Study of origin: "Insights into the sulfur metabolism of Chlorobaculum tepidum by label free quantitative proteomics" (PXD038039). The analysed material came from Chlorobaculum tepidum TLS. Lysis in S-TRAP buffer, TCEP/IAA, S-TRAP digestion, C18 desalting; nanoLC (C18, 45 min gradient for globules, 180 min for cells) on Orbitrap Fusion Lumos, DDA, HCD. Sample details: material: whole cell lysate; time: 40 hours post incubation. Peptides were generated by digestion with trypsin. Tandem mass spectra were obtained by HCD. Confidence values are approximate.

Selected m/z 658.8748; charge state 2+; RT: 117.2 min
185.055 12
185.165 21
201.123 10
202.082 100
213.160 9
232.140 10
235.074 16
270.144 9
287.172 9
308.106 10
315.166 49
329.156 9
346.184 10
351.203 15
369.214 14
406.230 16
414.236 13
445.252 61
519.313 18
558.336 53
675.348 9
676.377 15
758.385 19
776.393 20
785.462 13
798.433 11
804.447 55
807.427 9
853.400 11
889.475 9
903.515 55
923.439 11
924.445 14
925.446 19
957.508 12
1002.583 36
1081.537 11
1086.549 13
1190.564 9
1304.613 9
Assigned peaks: 406.23 = y4 | 519.31 = y5 +I | 804.45 = y8 +GLD | 903.52 = y9 +V | 1002.58 = y10 +V | 558.34 = y11^2 +I | 202.08 = b2 +SN | 315.17 = b3 +I | 414.24 = b4 +V | 798.43 = b8 | 185.06 = b2-NH3 | 287.17 = a3 | 185.17 = internal IV-CO | 213.16 = internal IV
Hits:
  SNIVVGLDIGTTK | 99%
Modified residues: none; Elemental formula: C57H101N15O20; Theoretical neutral mass: 1315.7347 Da; Error: +0.2 ppm; Bonds covered: 6 of 12; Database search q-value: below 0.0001; Protein's organism: Chlorobaculum tepidum; Precursor neutral mass: 1315.735 Da
Probable second peptide in the scan: KFNGEVTIEGDNLIVNGR, 3+, precursor 659.01. Ions: 232.14 = y2 | 346.18 = y3 | 445.25 = y4 | 675.35 = b6 | 776.39 = b7 | 785.46 = y7 | 889.48 = b8 | 957.51 = y9 | 1086.55 = y10 | 1190.56 = b11 | 1304.61 = b12